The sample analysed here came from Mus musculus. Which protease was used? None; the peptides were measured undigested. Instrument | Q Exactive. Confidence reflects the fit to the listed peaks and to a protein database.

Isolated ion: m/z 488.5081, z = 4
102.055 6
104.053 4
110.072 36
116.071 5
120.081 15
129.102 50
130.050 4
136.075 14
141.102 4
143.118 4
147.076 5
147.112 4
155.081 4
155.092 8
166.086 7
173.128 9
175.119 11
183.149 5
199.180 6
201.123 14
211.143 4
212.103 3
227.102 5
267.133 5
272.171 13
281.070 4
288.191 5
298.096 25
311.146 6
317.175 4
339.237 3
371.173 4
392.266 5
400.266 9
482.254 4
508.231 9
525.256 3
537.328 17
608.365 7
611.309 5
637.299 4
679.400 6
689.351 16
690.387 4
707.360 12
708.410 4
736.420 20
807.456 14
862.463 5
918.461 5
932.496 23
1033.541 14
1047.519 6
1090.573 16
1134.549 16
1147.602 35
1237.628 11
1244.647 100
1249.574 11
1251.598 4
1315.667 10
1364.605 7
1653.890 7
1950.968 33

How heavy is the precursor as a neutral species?
1950.003 Da, found by subtracting 1.00728 from the m/z and multiplying the difference by 4.

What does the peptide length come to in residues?
19 residues.

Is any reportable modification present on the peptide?
Yes, as follows: carbamidomethylation on C2.

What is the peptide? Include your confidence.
{"HC(cam)PLKAPGGPEAGAAHKPR": "99%"}

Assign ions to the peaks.
175.119 = y1, 272.171 = y2, 400.266 = y3, 537.328 = y4, 608.365 = y5, 679.400 = y6, 736.420 = y7, 807.456 = y8, 1033.541 = y10, 1090.573 = y11, 1147.602 = y12, 1244.647 = y13, 1315.667 = y14, 298.096 = b2, 508.231 = b4, 707.360 = b6, 918.461 = b9, 689.351 = b6-H2O, 155.081 = internal PG, 183.149 = internal PL-CO, 211.143 = internal PL, 212.103 = internal PGG, 227.102 = internal PE, 339.237 = internal PLK, 371.173 = internal C(cam)PL, 102.055 = imm(E), 110.072 = imm(H)

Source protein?
RIKEN cDNA 2200002D01 gene (2200002D01Rik, Q9D809), residues 27 to 45 (shared; other genes: 1).

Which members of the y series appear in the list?
y1, y2, y3, y4, y5, y6, y7, y8, y10, y11, y12, y13 and y14.